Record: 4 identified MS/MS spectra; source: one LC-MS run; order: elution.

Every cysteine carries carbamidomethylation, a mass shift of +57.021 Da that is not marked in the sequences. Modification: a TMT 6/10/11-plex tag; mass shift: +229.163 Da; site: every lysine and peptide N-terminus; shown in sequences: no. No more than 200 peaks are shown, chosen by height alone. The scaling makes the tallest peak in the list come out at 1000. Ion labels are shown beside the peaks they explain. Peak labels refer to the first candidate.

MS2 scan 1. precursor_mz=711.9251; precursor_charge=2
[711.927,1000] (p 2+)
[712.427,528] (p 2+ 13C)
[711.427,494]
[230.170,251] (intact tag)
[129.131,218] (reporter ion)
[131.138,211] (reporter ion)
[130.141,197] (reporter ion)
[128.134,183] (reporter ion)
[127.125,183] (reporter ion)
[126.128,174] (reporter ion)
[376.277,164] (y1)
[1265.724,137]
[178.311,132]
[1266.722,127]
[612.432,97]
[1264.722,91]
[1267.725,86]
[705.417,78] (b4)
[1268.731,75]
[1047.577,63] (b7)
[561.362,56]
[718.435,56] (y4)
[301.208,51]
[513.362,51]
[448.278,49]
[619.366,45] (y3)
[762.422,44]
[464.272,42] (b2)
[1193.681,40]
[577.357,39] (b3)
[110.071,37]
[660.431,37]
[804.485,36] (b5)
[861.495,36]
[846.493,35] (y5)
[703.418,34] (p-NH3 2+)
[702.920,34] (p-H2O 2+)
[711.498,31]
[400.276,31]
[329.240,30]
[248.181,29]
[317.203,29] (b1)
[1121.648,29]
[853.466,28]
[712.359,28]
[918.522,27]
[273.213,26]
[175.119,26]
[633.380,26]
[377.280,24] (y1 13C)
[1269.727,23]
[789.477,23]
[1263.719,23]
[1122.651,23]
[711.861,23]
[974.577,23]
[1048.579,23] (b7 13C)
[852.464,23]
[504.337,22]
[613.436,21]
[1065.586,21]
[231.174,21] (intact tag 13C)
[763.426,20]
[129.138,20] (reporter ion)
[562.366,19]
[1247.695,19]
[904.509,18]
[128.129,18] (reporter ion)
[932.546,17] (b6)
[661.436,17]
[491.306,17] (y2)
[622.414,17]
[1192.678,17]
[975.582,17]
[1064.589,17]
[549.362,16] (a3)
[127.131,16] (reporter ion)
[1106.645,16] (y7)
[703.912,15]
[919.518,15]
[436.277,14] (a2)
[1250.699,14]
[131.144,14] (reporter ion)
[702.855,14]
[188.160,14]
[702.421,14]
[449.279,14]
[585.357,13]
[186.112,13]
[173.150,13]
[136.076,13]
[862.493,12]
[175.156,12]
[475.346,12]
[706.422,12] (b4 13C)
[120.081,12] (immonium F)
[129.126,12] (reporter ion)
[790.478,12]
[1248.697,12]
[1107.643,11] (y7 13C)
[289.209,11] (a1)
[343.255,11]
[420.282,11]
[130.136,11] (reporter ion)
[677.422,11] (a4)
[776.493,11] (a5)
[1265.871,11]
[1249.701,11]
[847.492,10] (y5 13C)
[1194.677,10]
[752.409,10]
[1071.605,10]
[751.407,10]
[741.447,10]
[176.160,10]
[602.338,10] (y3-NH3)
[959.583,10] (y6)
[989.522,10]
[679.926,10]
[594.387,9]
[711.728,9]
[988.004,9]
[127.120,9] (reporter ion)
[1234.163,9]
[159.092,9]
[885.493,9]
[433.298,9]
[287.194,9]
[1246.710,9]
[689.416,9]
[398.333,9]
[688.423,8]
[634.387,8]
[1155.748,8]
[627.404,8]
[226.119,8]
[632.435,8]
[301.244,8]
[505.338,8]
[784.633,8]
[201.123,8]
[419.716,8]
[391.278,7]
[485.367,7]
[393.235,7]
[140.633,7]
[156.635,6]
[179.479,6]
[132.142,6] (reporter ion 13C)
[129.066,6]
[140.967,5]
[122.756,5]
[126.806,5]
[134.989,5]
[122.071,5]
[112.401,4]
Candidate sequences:
#1 SFLQVQDK [99%]

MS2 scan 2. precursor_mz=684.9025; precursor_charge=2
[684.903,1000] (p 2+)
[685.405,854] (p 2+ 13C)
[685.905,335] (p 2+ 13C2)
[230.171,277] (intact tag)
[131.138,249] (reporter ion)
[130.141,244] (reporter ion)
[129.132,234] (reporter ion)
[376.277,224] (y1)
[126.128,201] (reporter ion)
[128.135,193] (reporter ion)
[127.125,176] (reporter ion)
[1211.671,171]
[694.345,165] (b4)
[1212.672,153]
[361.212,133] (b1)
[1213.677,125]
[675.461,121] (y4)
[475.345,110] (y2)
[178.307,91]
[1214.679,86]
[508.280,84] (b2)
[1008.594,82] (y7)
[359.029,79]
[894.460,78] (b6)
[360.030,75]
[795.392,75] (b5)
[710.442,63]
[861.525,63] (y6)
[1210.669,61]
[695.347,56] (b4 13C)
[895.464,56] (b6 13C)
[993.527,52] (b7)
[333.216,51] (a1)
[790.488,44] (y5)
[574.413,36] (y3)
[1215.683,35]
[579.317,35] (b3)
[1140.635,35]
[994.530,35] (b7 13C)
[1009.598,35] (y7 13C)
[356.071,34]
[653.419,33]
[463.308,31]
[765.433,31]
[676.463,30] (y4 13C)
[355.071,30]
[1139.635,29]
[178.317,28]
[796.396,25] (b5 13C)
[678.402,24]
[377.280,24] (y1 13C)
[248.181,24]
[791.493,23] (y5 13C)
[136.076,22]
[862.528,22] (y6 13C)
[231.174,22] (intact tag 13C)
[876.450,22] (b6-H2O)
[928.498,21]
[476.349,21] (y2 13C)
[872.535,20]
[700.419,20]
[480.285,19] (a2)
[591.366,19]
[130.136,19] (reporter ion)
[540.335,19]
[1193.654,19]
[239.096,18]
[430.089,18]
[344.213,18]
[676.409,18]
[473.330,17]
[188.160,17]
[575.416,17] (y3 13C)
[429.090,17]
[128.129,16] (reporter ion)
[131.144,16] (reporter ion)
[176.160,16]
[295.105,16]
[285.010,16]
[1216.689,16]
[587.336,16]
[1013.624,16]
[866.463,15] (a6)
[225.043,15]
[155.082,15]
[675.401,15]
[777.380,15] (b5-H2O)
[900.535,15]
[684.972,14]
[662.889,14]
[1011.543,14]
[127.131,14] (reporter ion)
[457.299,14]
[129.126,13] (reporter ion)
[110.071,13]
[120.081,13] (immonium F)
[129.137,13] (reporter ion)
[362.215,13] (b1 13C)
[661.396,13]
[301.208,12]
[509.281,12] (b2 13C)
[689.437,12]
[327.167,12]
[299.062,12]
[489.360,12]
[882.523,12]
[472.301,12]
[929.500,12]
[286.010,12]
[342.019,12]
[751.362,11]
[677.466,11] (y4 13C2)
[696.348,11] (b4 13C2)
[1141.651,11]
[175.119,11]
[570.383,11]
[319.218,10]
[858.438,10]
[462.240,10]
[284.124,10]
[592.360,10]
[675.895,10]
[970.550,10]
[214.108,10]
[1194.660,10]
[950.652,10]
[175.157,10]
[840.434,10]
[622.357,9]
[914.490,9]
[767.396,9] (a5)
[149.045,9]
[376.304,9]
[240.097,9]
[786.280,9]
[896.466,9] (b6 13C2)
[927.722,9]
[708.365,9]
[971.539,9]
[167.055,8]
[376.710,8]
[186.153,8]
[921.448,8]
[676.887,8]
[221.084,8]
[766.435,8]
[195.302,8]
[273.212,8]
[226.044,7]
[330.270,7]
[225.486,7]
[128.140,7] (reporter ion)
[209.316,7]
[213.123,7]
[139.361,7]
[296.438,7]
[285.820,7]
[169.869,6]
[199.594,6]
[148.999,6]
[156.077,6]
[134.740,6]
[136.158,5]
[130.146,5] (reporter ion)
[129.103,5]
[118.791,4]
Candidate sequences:
#1 MFADTVVK [99%]

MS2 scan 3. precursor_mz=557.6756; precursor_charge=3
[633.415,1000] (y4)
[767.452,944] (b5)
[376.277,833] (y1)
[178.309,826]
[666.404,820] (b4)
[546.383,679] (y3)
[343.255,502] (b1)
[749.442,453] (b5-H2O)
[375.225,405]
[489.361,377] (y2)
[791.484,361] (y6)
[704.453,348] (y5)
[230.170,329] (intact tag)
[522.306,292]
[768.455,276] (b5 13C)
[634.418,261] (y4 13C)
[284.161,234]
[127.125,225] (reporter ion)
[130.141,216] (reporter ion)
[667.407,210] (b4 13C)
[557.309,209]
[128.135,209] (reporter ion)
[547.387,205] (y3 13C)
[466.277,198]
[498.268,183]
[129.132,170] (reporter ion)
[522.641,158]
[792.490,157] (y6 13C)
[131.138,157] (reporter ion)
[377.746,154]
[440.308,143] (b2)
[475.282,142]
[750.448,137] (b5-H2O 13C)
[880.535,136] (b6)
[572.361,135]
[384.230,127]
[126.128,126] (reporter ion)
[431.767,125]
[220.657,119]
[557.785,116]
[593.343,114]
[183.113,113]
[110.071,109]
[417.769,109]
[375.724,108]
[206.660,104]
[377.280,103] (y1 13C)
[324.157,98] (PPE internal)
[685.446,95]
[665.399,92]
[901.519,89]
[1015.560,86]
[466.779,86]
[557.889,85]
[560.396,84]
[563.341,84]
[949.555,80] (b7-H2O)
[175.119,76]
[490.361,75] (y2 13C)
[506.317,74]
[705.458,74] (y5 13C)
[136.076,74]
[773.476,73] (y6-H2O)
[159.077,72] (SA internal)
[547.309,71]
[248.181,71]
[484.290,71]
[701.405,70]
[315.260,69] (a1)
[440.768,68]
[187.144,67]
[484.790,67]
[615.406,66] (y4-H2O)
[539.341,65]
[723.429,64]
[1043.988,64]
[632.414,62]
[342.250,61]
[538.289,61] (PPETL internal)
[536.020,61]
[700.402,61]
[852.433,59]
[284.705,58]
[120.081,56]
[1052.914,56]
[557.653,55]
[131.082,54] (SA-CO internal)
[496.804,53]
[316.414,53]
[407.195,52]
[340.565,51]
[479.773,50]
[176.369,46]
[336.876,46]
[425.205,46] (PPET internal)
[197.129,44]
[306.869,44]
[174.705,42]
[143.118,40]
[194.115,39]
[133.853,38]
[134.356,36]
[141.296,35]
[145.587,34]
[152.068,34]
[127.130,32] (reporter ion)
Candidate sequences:
#1 LPPETLSASGLK [99%]

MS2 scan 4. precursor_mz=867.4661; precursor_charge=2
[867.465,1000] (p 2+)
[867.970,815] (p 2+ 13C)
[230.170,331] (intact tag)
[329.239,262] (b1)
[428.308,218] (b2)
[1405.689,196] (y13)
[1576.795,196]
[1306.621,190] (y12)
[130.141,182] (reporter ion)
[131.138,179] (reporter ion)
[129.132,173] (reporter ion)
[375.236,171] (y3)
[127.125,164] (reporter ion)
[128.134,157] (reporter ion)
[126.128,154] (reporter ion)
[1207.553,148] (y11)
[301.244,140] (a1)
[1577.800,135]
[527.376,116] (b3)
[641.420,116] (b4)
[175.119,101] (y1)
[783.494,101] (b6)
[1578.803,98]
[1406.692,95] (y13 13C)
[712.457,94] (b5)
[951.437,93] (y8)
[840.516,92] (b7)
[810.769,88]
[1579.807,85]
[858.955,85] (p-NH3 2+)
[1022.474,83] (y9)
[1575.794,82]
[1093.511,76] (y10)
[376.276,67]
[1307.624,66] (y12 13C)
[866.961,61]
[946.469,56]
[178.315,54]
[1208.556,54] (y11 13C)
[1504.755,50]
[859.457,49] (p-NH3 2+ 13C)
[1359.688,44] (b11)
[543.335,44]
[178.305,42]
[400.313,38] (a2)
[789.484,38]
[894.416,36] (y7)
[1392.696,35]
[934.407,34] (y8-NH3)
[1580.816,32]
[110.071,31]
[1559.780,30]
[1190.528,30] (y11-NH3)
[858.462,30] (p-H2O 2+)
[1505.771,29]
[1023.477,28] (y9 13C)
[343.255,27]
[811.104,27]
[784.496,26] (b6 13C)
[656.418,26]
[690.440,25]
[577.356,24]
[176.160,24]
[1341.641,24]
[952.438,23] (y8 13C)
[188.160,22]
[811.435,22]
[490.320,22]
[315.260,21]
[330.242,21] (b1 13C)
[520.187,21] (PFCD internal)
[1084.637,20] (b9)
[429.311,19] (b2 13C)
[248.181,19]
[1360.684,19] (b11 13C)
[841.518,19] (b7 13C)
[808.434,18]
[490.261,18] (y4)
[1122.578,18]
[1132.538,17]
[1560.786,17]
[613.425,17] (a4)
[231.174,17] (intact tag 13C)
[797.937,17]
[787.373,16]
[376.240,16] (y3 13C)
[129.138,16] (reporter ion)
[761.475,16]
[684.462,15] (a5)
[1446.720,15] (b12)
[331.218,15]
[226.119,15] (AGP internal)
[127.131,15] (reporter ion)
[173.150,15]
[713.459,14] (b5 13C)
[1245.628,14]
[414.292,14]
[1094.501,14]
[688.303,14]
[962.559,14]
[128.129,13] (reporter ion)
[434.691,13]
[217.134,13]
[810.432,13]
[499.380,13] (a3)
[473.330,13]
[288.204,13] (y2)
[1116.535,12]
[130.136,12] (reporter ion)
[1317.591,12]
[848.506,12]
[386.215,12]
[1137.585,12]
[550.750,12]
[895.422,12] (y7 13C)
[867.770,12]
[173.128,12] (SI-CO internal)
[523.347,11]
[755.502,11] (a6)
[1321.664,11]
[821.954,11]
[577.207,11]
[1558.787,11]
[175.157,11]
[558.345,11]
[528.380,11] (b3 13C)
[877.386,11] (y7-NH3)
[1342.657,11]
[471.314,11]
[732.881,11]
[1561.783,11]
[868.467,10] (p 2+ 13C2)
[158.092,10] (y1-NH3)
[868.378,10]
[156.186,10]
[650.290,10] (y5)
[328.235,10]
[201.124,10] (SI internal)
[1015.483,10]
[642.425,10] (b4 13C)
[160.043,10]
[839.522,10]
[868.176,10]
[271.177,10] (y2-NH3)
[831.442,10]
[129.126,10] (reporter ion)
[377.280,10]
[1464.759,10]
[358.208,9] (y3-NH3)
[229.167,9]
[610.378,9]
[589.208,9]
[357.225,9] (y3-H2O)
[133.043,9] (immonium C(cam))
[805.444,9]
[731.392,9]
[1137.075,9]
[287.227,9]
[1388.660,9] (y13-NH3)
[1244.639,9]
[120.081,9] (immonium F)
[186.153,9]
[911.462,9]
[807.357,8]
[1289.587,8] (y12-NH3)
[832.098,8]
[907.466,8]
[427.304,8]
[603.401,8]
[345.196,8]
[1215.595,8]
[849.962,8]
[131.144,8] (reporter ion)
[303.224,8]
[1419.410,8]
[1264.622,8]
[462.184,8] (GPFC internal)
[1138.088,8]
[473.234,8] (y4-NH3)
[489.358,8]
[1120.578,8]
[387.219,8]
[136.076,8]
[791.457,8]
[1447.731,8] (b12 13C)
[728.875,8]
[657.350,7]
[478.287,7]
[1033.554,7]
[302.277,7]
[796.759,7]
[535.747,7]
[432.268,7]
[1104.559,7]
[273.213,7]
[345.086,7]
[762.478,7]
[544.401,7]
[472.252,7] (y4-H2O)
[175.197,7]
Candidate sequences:
#1 VVVNAAGPFCDSIR [99%]

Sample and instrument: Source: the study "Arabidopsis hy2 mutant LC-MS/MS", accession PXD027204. Source organism: Arabidopsis thaliana. The digestion used trypsin. The mass spectrometer used was Orbitrap Fusion Lumos, with HCD as the fragmentation method.